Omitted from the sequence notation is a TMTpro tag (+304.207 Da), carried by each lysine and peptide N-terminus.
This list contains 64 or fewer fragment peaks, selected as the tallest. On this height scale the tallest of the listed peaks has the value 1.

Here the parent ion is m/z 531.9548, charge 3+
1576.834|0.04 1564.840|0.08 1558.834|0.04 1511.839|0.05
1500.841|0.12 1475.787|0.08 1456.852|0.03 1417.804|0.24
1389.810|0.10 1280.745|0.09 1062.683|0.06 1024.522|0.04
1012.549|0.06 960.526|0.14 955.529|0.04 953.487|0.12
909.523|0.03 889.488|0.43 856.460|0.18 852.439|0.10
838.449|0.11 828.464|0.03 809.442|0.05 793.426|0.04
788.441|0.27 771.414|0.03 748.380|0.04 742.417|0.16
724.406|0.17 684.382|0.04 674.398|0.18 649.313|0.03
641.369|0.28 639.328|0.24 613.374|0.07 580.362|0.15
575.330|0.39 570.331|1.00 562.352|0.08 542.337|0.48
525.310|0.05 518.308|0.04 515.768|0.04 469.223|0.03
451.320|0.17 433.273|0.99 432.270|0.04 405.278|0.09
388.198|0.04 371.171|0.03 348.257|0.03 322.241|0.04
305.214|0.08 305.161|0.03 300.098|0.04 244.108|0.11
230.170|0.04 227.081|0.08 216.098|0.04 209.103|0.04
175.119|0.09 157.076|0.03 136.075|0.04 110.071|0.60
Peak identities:
570.331 b_2
433.273 b_1
110.071 immonium H
542.337 a_2
889.488 y_8-CH4SO
575.330 y_5-CH4SO
641.369 b_3
788.441 y_7-CH4SO
639.328 y_5
856.460 b_5
674.398 y_6-CH4SO
724.406 b_4-H2O
742.417 b_4
960.526 y_9-CH4SO
953.487 y_8
838.449 b_5-H2O
852.439 y_7
175.119 y_1
405.278 a_1
305.214 intact tag
613.374 a_3
1012.549 b_7
518.308 y_4-CH4SO
209.103 int HA
216.098 int TN
1024.522 y_9
955.529 b_6
828.464 a_5
469.223 y_3
305.161 y_2-NH3
Putative peptide: QHATNVGIM(ox)FR - 99%
Modifications: oxidation on M9; Molecular formula: C63[13C]7H113N19[15N]2O19S; Calculated monoisotopic mass: 1592.8418 Da; Mass error: +0.5 ppm; Share of listed intensity explained: 75%; From protein: Fumarylacetoacetase (Fah, P35505); Species: Mus musculus; Order taken from the database: M9-F10

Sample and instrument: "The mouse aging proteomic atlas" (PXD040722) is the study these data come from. Sample from Mus musculus. Sample conditions: strain: C57BL/6J; genotype: wild type; mixed in run: ages 6, 15, 24 and 30 months. The protease here was trypsin. Acquisition instrument: Orbitrap Fusion Lumos.